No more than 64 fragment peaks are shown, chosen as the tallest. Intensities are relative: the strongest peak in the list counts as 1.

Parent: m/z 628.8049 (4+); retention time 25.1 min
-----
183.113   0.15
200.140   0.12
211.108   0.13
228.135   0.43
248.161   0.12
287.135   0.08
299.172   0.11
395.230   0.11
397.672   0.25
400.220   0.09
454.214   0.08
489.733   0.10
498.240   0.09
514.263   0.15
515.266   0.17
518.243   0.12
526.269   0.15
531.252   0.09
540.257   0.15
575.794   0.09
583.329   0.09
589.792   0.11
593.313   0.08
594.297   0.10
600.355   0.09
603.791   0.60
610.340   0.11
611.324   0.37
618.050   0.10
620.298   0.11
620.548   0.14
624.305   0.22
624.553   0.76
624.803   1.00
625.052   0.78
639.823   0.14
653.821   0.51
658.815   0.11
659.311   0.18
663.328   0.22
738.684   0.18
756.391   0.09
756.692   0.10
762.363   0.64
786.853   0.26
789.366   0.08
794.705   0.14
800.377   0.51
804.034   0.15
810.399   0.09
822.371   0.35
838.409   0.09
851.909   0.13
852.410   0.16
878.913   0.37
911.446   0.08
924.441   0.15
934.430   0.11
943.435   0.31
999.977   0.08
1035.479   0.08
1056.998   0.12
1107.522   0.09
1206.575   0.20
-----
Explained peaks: none
Best match: unknown
Observed mass: 2511.190 Da

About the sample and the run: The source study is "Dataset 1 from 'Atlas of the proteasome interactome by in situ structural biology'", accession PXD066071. The sample was taken from Homo sapiens. Sample details: treatment: in situ SDA crosslinking with UV; fraction: SEC fraction 6. Protein digestion was performed with trypsin. Analysis was carried out on Orbitrap Eclipse.